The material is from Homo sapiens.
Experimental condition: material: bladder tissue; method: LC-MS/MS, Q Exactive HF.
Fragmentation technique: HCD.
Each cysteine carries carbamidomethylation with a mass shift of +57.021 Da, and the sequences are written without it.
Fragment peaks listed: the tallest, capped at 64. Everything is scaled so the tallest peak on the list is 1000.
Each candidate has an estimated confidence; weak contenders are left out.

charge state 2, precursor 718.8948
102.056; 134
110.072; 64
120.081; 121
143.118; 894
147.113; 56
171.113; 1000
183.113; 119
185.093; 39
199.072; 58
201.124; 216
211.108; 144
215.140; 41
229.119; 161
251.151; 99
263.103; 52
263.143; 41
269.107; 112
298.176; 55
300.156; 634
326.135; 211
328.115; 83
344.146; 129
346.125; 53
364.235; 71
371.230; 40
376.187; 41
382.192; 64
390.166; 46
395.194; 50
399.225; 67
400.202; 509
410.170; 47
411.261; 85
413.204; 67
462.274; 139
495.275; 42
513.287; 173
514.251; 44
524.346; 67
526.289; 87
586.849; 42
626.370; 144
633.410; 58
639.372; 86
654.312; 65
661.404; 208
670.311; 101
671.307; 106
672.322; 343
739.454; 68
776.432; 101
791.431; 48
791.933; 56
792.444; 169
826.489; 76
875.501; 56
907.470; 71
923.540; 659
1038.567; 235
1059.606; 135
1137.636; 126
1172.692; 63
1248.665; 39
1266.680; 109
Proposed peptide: AVEVDPSLLLHML
Match probability: 0.99
Mods: none
Mass error: +0.4 ppm
Matched intensity: 76%
Cleavages seen: 10 of 12
Protein: Death domain-containing protein CRADD (CRADD, P78560)
Order not shown by the fragments: A1-V2, M12-L13
Interpreted peaks: 102.056 is Imm-E; 110.072 is Imm-H; 143.118 is a2; 171.113 is b2; 183.113 is internal-SL-H2O; 185.093 is internal-PS; 201.124 is internal-SL; 211.108 is internal-VE-H2O; 229.119 is internal-VE; 251.151 is internal-LH; 263.143 is y2; 269.107 is internal-HM; 298.176 is internal-PSL; 300.156 is b3; 326.135 is internal-EVD-H2O; 344.146 is internal-EVD; 364.235 is internal-LLH; 371.230 is a4; 382.192 is y3-H2O; 399.225 is b4; 400.202 is y3; 411.261 is internal-PSLL; 413.204 is internal-DPSL; 462.274 is y8^2; 495.275 is y4-H2O; 513.287 is y4; 514.251 is b5; 524.346 is internal-PSLLL; 626.370 is y5; 661.404 is internal-PSLLLH; 739.454 is y6; 826.489 is y7; 923.540 is y8; 1038.567 is y9; 1137.636 is y10; 1248.665 is y11-H2O; 1266.680 is y11